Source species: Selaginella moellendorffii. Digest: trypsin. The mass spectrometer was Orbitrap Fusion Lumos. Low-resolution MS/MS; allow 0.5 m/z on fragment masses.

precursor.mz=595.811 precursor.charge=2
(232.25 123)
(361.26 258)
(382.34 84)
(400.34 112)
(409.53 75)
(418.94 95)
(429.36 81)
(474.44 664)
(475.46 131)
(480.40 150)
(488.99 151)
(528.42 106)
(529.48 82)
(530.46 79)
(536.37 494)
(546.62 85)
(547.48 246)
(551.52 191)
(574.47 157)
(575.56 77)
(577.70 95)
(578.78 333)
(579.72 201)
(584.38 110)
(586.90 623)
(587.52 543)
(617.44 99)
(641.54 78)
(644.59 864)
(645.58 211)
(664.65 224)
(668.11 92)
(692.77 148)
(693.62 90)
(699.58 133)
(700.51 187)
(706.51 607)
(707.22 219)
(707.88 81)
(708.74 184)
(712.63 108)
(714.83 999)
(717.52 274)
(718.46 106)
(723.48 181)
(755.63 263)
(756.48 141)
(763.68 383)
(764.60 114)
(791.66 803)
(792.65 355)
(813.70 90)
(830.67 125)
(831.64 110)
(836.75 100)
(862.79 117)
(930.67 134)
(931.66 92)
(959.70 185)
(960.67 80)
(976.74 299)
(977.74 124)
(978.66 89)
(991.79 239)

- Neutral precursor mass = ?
  It is 1189.607 Da, since (m/z − 1.00728) × 2 gives that value.

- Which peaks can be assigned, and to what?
  232.25 y2 +GR, 361.26 y3 +E, 474.44 y4 +L, 587.52 y5 +I, 644.59 y6 +G, 791.66 y7 +F, 976.74 y9 +GQ, 488.99 y9²⁺, 546.62 y10²⁺ +D, 400.34 b4, 547.48 b5 +F, 717.52 b7 +GI, 830.67 b8 +L, 959.70 b9 +E, 382.34 b4-H2O, 699.58 b7-H2O, 700.51 b7-NH3, 586.90 precursor-H2O²⁺, 475.46 y4 13C, 645.58 y6 13C, 718.46 b7 13C, 792.65 y7 13C, 960.67 b9 13C, 977.74 y9 13C

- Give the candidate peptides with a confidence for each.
  * VDGQFGILEGR 0.99

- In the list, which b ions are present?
  b4, b5, b7, b8 and b9.